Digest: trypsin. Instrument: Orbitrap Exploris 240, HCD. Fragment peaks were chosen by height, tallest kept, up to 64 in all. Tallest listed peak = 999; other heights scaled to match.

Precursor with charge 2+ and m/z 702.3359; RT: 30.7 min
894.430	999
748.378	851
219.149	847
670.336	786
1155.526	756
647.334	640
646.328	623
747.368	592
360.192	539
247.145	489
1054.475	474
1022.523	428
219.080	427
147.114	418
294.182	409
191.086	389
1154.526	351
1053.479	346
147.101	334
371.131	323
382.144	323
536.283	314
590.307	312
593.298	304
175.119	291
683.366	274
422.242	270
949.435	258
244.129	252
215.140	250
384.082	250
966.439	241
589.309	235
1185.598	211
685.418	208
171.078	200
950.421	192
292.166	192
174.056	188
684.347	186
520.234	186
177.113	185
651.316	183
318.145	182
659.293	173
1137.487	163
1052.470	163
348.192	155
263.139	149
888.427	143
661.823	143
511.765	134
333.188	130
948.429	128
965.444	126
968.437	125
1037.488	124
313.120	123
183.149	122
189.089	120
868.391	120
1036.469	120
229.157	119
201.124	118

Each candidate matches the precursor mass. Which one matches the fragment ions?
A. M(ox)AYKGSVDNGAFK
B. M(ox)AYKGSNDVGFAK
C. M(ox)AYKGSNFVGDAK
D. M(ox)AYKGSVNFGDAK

Candidate A, M(ox)AYKGSVDNGAFK. For the b and y ions, the match counts are 14 for A, 10 for B, 8 for C and 9 for D.

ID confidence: 99%
Annotation: y9 at 894.430 | prec-64^2 at 670.336 | y10 at 1022.523 | b2 at 219.080 | y1 at 147.114 | y2 at 294.182 | a2 at 191.086 | b3 at 382.144 | y5 at 536.283 | y11^2 at 593.298 | y4 at 422.242 | internal GSV at 244.129 | y11 at 1185.598 | b10^2 at 520.234 | y6 at 651.316 | b3-64 at 318.145 | y3-17 at 348.192 | y10^2 at 511.765 | b8 at 868.391